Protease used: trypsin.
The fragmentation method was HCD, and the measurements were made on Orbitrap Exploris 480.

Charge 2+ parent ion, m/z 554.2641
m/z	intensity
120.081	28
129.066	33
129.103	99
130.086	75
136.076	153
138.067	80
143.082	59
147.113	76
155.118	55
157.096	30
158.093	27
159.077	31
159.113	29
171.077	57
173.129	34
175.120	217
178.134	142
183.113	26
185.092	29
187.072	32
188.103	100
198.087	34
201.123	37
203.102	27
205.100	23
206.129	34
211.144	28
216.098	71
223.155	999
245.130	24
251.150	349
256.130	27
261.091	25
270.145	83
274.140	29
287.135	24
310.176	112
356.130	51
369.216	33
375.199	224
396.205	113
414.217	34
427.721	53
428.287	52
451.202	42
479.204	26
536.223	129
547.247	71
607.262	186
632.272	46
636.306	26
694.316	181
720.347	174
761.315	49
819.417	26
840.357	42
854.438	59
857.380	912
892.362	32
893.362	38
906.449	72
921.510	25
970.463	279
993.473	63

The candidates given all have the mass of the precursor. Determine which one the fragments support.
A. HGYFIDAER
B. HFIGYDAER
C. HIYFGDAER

C, peptide HIYFGDAER. Number of matched b and y ions: 3 for A, 3 for B and 8 for C.

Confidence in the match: firm
Fragment annotation:
223.155	a2
857.380	y7
251.150	b2
970.463	y8
375.199	y3
175.120	y1
694.316	y6
136.076	immonium Y
396.205	b3-H2O
547.247	y5
840.357	y7-NH3
414.217	b3
187.072	internal-DA
159.077	internal-DA-CO
120.081	immonium F
158.093	y1-NH3
287.135	y2-NH3
Likely also present: ISSVLAGGSC[+57.0215]R, charge 2, m/z 553.78; its peaks: b2 201.123, y4 479.204, y5 536.223, y6 607.262, y7 720.347, y8 819.417, y9 906.449, y10 993.473